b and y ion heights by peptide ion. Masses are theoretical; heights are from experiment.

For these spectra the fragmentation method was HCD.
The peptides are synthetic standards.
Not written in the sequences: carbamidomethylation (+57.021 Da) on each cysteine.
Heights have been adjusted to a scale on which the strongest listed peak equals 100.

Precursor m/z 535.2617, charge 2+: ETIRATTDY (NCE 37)
182.081	100	y1
231.098	6	b2
286.164	1	b5^2+
297.108	26	y2
344.182	1	b3
398.156	1	y3
499.203	1	y4
500.283	8	b4
571.320	3	b5
672.367	5	b6
726.342	5	y6
773.415	4	b7
839.426	7	y7
888.442	28	b8
940.473	2	y8

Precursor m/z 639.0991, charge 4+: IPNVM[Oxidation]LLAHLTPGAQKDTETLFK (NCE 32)
147.113	38	y1
211.144	17	b2
294.181	46	y2
325.187	5	b3
394.212	4	y10^3+
407.265	7	y3
424.255	4	b4
491.266	15	y8^2+
503.281	34	b9^2+
508.313	17	y4
555.295	8	y9^2+
559.823	3	b10^2+
562.633	28	y15^3+
571.291	17	b5
586.312	9	y16^3+
590.814	16	y10^2+
610.347	19	b11^2+
619.325	10	y11^2+
624.007	6	y17^3+
637.356	9	y5
661.702	7	y18^3+
667.851	100	y12^2+
684.375	19	b6
687.384	7	b13^2+
710.714	24	y19^3+
716.377	7	b20^3+
718.375	47	y13^2+
722.903	6	b14^2+
738.403	31	y6
743.736	23	y20^3+
774.917	24	y14^2+
781.751	36	y21^3+
797.459	5	b7
814.102	46	y22^3+
843.446	23	y15^2+
853.430	60	y7
868.496	8	b8
878.965	18	y16^2+
908.493	4	b17^2+
935.507	9	y17^2+
981.525	23	y8
992.049	9	y18^2+
1005.555	8	b9
1065.567	11	y19^2+
1109.584	6	y9
1219.687	4	b11
1237.642	4	y11
1334.695	29	y12
1435.743	5	y13

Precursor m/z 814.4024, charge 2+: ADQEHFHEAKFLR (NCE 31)
175.119	31	y1
187.071	5	b2
288.203	12	y2
315.130	8	b3
435.271	21	y3
444.173	9	b4
524.290	7	y8^2+
563.366	13	y4
581.231	39	b5
592.820	80	y9^2+
634.404	38	y5
657.341	22	y10^2+
721.370	82	y11^2+
728.300	37	b6
763.446	41	y6
778.884	12	y12^2+
865.359	13	b7
900.505	100	y7
994.401	16	b8
1047.573	83	y8
1065.438	13	b9
1184.632	36	y9
1193.533	12	b10
1313.675	11	y10
1453.686	9	b12

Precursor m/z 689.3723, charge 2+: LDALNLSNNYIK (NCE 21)
147.113	23	y1
229.118	29	b2
260.197	13	y2
300.155	71	b3
413.239	26	b4
423.260	7	y3
426.235	1	y7^2+
483.256	4	y8^2+
527.282	26	b5
537.303	6	y4
539.798	7	y9^2+
575.317	21	y10^2+
632.830	4	y11^2+
640.366	23	b6
651.346	18	y5
727.398	3	b7
738.378	100	y6
841.441	1	b8
851.462	42	y7
955.484	2	b9
965.505	82	y8
1078.589	18	y9
1118.548	5	b10
1149.626	13	y10
1231.632	7	b11
1264.653	5	y11